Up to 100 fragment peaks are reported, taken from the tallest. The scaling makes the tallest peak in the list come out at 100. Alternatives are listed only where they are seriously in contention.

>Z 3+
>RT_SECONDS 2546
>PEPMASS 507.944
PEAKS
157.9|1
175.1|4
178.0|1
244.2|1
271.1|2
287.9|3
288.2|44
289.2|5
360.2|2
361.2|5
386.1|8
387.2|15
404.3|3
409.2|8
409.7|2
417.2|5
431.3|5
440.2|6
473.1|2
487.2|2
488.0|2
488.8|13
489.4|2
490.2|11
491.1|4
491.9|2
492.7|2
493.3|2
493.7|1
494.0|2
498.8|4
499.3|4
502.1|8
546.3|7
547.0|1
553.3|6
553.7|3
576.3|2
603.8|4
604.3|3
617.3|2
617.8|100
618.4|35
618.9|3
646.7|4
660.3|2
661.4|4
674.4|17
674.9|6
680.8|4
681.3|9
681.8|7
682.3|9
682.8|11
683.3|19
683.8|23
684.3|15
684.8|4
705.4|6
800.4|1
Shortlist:
1. (+304.21)-VTAERDEELR [confident, 99%]
Mods: a TMTpro tag on the N-terminus | Calculated monoisotopic mass: 1520.8119 Da | Intensity explained: 46% | Precursor neutral mass: 1520.810 Da
Marked peaks: 175.1 is y1, 288.2 is y2, 417.2 is y3, 546.3 is y4, 661.4 is y5, 409.2 is y6^2, 404.3 is b1, 576.3 is b3, 705.4 is b4, 431.3 is b5^2, 488.8 is b6^2, 553.3 is b7^2, 617.8 is b8^2, 674.4 is b9^2

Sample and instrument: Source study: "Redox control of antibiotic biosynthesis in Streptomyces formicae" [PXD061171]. The sample analysed here came from Streptomyces formicae. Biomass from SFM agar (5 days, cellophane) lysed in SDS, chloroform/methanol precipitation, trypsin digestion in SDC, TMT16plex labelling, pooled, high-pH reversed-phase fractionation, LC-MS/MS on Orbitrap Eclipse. Sample conditions: material: whole-cell biomass; medium: SFM agar; time: 5 days growth. Digestion protease: trypsin. Note that the data were acquired on Orbitrap Eclipse with CID fragmentation. Fragment masses are of low resolution, good to about 0.5 m/z.